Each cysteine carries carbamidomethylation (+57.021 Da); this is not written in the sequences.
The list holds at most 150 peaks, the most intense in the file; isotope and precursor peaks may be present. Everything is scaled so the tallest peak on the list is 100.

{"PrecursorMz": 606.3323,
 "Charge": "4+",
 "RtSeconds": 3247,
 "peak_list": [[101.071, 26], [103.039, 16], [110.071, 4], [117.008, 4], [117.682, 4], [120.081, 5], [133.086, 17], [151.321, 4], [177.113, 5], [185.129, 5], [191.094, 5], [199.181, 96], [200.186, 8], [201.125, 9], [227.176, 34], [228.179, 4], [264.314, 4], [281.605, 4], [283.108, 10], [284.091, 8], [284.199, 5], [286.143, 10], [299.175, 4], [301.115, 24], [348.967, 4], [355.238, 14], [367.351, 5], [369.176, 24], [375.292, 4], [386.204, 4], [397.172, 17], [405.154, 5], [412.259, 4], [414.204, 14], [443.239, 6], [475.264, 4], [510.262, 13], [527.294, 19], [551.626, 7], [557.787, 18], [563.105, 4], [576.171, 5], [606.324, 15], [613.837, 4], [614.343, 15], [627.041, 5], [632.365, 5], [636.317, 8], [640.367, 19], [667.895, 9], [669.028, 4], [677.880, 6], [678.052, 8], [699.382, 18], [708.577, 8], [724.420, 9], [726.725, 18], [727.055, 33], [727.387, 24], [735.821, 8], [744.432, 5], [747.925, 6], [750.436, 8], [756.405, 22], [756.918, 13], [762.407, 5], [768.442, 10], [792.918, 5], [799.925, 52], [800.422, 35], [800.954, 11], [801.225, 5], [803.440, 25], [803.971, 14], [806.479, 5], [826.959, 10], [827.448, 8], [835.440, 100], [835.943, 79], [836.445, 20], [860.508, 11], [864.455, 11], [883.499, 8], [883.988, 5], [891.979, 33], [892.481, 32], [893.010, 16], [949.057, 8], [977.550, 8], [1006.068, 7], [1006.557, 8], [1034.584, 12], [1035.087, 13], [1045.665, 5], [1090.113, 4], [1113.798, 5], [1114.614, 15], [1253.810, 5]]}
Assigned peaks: 835.440 (y15++), 199.181 (a2), 835.943 (y15++ M+1), 799.925 (y14++), 800.422 (y7-CH4SO), 227.176 (b2), 891.979 (y16++), 892.481 (y16++ M+1), 101.071 (Imm-Q), 803.440 (y15-CH4SO++), 301.115 (internal QGD), 756.405 (y13++), 836.445 (y15++ M+2), 640.367 (b6), 699.382 (y12++), 557.787 (y9++), 355.238 (b3), 510.262 (b5-NH3), 200.186 (a2 M+1), 636.317 (y5), 284.199 (internal GLL), 806.479 (b8-H2O), 386.204 (internal IASN), 412.259 (b4), 228.179 (b2 M+1), 110.071 (Imm-H)
Leading candidate: IIQGDIIASNGLLHILDRAM[Oxidation]DK
Match probability: 90%
Modifications: oxidation on M20
Theoretical neutral mass: 2421.3050 Da
Precursor mass error: -2.0 ppm
Intensity explained: 52%
Cleavages seen: 10 of 21
Protein's organism: Homo sapiens
Measured neutral mass: 2421.300 Da

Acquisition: The sample was prepared from Homo sapiens. For digestion, trypsin was used. How were the ions fragmented? By HCD.